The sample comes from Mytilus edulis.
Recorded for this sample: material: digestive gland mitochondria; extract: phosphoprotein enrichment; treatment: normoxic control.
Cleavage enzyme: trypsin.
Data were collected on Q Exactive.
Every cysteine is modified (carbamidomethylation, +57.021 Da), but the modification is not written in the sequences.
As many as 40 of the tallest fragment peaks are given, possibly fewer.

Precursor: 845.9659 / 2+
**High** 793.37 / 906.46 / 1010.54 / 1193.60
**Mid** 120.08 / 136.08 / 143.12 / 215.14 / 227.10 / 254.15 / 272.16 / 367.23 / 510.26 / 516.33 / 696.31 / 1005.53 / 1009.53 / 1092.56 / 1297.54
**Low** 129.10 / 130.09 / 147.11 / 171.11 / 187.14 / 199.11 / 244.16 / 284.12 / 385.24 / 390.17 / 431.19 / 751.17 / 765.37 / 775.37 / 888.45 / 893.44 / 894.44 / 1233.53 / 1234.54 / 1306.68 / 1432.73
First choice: GLTLLTSVLPGEFSEK (99%)
Molecular formula: C77H127N17O25
Calculated monoisotopic mass: 1689.9189 Da
Bonds covered: 11 of 15
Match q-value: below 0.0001
Source protein: SLC12A4_6 (MEDL_64406, A0A8S3VH39)
Taxon: Mytilus edulis
Residues the ladder does not order: G1-L2, G11-E12, F13-E15
Explained peaks: immonium F 120.08, y1-H2O+ 129.10, y1-NH3+ 130.09, a2+ 143.12, y1+ 147.11, b2+ 171.11, internal LT-CO 187.14, internal LT 215.14, a3+ 244.16, b3-H2O+ 254.15, b3+ 272.16, internal PGE 284.12, b4-H2O+ 367.23, b4+ 385.24, internal PGEF 431.19, y4+ 510.26, y6+ 696.31, y7-H2O+ 775.37, y7+ 793.37, y8-H2O+ 888.45, y8+ 906.46, y9+ 1005.53, y10+ 1092.56, y11+ 1193.60, y12+ 1306.68